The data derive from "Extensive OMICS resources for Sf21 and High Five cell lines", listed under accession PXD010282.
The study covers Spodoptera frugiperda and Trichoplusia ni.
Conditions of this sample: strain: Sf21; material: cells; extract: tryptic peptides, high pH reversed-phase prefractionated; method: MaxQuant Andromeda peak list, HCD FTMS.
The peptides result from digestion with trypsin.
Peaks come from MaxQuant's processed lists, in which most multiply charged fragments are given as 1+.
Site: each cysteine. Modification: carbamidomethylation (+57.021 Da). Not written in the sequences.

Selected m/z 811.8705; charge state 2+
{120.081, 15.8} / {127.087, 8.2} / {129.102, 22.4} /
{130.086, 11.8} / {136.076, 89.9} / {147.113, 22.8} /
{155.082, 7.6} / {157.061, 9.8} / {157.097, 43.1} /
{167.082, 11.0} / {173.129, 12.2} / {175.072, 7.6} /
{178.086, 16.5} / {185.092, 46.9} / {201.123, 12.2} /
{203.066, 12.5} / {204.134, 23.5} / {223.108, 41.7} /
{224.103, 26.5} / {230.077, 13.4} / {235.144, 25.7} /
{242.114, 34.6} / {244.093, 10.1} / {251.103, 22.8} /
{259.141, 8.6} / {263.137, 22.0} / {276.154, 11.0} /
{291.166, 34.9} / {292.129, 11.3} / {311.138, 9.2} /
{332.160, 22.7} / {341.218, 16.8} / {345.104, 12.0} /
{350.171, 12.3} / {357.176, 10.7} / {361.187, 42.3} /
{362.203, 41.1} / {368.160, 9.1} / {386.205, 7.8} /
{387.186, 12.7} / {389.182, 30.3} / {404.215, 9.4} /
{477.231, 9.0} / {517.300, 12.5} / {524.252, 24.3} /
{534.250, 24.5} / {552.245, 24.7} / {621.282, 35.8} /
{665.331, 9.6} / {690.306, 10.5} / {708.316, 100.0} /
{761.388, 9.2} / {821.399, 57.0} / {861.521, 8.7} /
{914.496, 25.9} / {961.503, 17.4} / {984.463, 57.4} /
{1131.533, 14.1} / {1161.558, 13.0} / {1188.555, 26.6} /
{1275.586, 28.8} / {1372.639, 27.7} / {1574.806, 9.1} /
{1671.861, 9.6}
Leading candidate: YSPSGFYISSGDASGK
Confidence in the match: firm
Lower-ranked matches: nothing close
Molecular formula: C72H103N17O26
Monoisotopic mass: 1621.7260 Da
Precursor mass error: +0.3 ppm
Bonds covered: 14 of 15
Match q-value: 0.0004
Neutral mass: 1621.726 Da
Order not fixed by the main ion series: Y1-S2
Peak assignments: 147.113 [y1], 204.134 [y2], 291.166 [y3], 362.203 [y4], 477.231 [y5], 534.250 [y6], 621.282 [y7], 708.316 [y8], 821.399 [y9], 984.463 [y10], 1131.533 [y11], 1188.555 [y12], 1275.586 [y13], 1372.639 [y14], 251.103 [b2], 129.102 [y1-H2O], 130.086 [y1-NH3], 690.306 [y8-H2O], 223.108 [a2], 157.061 [int SS-H2O], 157.097 [int SP-CO], 167.082 [int SP-H2O], 173.129 [int IS-CO], 175.072 [int SS], 185.092 [int SP], 201.123 [int IS], 224.103 [int PSG-H2O], 242.114 [int PSG], 244.093 [int GDA], 292.129 [int SGF], 311.138 [int FY], 368.160 [int GFY], 389.182 [int PSGF], 552.245 [int PSGFY], 665.331 [int PSGFYI], 120.081 [immonium F], 136.076 [immonium Y]